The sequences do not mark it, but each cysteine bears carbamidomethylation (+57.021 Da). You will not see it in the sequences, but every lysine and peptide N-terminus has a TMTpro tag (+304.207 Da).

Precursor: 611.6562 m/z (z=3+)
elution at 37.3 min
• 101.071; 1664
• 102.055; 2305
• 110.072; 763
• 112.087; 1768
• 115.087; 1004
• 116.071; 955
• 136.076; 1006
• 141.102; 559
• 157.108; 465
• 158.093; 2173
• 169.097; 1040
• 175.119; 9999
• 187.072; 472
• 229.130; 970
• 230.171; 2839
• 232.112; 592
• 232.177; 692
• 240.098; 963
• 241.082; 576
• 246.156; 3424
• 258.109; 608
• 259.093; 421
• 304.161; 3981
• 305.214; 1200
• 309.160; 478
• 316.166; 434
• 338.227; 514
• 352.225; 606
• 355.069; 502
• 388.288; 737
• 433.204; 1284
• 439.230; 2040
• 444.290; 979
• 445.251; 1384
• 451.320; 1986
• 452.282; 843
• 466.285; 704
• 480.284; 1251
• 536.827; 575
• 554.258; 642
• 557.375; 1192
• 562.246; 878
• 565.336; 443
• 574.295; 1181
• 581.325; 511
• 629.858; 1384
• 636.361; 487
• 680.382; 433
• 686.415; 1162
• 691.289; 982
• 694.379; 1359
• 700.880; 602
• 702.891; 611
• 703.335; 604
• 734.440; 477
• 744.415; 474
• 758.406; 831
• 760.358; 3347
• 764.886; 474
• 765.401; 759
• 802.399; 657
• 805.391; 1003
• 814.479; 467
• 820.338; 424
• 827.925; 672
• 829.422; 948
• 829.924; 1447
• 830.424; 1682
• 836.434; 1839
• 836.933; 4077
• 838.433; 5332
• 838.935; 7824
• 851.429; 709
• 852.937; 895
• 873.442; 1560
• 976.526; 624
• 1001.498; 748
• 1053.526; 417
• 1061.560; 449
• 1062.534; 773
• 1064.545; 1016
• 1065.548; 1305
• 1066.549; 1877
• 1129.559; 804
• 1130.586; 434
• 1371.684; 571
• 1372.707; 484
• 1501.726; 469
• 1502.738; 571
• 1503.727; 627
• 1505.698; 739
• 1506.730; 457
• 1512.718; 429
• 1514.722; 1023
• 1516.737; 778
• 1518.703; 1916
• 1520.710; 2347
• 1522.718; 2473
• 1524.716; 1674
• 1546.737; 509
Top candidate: FEKEEEEER
Match confidence: near certain
Modifications: only the fixed ones; Elemental formula: C67[13C]14H127N15[15N]4O28; Mass error: +1.0 ppm; Share of listed intensity explained: 25%; Residues the ladder does not order: none
What each peak is:
175.119 y1
304.161 y2
433.204 y3
562.246 y4
691.289 y5
820.338 y6
452.282 b1
581.325 b2
636.361 b5²⁺
700.880 b6²⁺
765.401 b7²⁺
829.924 b8²⁺
157.108 y1-H2O
158.093 y1-NH3
102.055 immonium E
112.087 immonium R-NH3
305.214 whole tag
830.424 b8²⁺ iso1

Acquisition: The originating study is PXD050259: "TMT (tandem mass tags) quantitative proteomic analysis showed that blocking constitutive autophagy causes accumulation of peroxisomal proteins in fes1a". Source organism: Arabidopsis thaliana. Sample conditions: material: seedlings; medium: MS solid medium. The peptides result from digestion with trypsin. Peptides were fragmented with HCD and the spectra were recorded on Q Exactive HF.